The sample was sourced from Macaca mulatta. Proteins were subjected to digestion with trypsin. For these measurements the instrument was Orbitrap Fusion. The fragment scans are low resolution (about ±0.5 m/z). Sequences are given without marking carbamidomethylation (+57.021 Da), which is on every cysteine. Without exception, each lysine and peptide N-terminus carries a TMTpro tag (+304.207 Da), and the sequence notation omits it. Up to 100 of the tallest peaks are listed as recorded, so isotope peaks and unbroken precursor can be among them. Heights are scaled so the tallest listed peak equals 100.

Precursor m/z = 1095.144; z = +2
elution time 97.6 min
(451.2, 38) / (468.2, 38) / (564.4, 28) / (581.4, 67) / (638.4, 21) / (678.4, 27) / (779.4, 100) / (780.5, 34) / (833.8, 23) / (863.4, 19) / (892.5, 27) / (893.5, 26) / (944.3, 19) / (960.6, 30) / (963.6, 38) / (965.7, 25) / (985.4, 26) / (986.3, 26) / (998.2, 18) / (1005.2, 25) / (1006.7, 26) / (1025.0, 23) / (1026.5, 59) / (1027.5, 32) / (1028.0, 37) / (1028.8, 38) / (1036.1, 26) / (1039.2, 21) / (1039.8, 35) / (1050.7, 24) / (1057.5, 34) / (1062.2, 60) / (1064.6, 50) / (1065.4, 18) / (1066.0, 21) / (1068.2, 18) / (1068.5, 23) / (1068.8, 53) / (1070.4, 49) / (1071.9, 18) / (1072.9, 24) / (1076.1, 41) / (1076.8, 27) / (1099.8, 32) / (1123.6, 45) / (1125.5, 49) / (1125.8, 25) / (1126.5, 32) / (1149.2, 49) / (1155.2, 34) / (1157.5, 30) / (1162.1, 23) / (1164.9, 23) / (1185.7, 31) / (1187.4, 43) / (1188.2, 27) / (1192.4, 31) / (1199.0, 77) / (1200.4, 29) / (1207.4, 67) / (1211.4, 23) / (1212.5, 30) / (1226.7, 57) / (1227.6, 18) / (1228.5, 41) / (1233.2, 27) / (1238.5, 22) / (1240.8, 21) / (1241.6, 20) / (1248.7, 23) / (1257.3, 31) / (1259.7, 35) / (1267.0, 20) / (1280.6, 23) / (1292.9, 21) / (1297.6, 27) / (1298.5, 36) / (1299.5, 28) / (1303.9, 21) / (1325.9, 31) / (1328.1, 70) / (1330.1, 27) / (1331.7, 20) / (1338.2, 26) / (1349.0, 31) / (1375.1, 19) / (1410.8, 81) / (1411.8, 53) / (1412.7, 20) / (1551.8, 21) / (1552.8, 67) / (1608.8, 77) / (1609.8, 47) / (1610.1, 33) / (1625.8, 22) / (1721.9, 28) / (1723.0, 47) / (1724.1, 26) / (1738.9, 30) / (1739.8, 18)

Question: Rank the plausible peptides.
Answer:
- YLGPQYVTAITNLK (99%)

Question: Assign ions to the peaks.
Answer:
- 451.2: y1
- 468.2: b1
- 564.4: y2
- 581.4: b2
- 638.4: b3
- 678.4: y3
- 779.4: y4
- 780.5: y4 isotope
- 863.4: b5
- 892.5: y5
- 963.6: y6
- 1026.5: b6
- 1027.5: b6 isotope
- 1064.6: y7
- 1125.5: b7
- 1226.7: b8
- 1227.6: b8 isotope
- 1280.6: b9-NH3
- 1297.6: b9
- 1410.8: b10
- 1411.8: b10 isotope
- 1551.8: y11
- 1608.8: y12
- 1609.8: y12 isotope
- 1625.8: b12
- 1721.9: y13 or b13-NH3
- 1738.9: b13
- 1739.8: b13 isotope

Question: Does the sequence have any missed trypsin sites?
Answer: Count: 0.

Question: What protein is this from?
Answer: Lactotransferrin (LTF, F7BYZ5), residues 718 to 731; it is shared, with other genes numbering 1.